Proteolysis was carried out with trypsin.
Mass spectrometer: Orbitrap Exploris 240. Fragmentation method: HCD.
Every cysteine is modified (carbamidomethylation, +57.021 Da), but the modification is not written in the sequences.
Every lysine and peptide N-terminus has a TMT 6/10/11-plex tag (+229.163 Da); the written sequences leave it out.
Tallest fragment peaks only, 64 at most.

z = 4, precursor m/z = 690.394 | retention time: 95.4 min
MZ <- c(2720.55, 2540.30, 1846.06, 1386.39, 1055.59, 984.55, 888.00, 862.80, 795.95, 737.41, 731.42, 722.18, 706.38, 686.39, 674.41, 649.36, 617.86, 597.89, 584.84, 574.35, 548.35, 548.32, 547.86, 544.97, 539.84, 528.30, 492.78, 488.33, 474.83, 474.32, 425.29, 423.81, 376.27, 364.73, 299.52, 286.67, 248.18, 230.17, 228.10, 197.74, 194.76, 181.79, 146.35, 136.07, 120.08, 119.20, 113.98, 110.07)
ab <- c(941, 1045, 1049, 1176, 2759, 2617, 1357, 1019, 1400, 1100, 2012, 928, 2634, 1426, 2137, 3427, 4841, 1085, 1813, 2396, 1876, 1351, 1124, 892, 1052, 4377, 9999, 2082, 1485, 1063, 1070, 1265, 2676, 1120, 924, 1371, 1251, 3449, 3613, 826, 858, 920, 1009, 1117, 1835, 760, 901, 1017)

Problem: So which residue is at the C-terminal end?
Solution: K = lysine.

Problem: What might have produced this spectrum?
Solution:
1) ARDAILDALENLSGDELKK [almost certain, 99%]

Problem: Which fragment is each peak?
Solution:
| m/z | ion |
|---|---|
| 376.27 | y1 |
| 423.81 | y3²⁺ |
| 488.33 | y4²⁺ |
| 574.35 | y6²⁺ |
| 617.86 | y7²⁺ |
| 674.41 | y8²⁺ |
| 731.42 | y9²⁺ |
| 795.95 | y10²⁺ |
| 888.00 | y12²⁺ |
| 286.67 | b3²⁺ |
| 984.55 | b7 |
| 492.78 | b7²⁺ |
| 1055.59 | b8 |
| 528.30 | b8²⁺ |
| 584.84 | b9²⁺ |
| 649.36 | b10²⁺ |
| 706.38 | b11²⁺ |
| 230.17 | intact tag |

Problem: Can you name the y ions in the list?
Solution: y1, y3, y4, y6, y7, y8, y9, y10 and y12.

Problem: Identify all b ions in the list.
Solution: b3, b7, b8, b9, b10 and b11.

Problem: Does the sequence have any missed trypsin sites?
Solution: 2, after R2 and K18.